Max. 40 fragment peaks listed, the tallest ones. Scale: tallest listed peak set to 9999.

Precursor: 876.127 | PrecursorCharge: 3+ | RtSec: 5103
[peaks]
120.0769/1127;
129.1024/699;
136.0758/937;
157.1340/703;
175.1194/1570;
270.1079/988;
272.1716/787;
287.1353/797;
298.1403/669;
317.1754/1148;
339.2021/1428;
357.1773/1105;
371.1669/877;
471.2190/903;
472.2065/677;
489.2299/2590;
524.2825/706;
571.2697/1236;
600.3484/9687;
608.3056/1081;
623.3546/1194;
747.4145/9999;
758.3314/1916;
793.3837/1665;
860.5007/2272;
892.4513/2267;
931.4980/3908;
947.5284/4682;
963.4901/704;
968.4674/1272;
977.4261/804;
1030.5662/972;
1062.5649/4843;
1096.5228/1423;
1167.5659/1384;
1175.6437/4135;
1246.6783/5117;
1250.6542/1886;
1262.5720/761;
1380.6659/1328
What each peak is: {"y1 +R": 175.1194, "y6": 600.3484, "y7 +F": 747.4145, "y8 +L": 860.5007, "y9 +S": 947.5284, "y10 +D": 1062.5649, "y11 +I": 1175.6437, "y12 +A": 1246.6783, "b5": 489.2299, "b8 +PGD": 758.3314, "b10 +PL": 968.4674, "b11 +Q": 1096.5228, "b12 +A": 1167.5659, "b14 +NV": 1380.6659, "b4-H2O": 357.1773, "b5-H2O": 471.2190, "b5-NH3": 472.2065, "internal-PGD": 270.1079, "internal-TAN": 287.1353, "internal-PLQ": 339.2021, "internal-PLQAN": 524.2825, "internal-PGDPLQ": 608.3056, "internal-PLQANV": 623.3546}
Possible identities:
  TTTANPGDPLQANVAIDSLFPAASVR	0.99
PTMs: none
Chemical formula: C114H184N32O39
Theoretical neutral mass: 2625.3398 Da
Matched intensity: 74%
Backbone bonds with an ion: 13 of 25
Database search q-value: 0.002
Protein match: IPTL-CTERM protein sorting domain-containing protein (MELA_00855, A0A564ZIL9)
Position in protein: 82-107
Organism: Candidatus Methylomirabilis
Termini: one end was not made by the enzyme
Order taken from the database: T1-N5, P6-D8, P9-L10, N13-V14, P21-V25

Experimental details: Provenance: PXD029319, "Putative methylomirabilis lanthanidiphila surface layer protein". Sampled organism(s): Candidatus Methylomirabilis lanthanidiphila. SDS-boiled, ultracentrifuged S-layer enrichment; urea denaturation, DTT/iodoacetamide, trypsin or chymotrypsin digestion, Oasis HLB desalting; nanoLC C18 gradient, Q Exactive Plus, Top10 DDA. Sample details: material: enriched S-layer patches from bioreactor enrichment culture; medium: nitrite mineral medium with methane; extract: S-layer enrichment (SDS boiling, ultracentrifugation). Proteins were subjected to digestion with trypsin.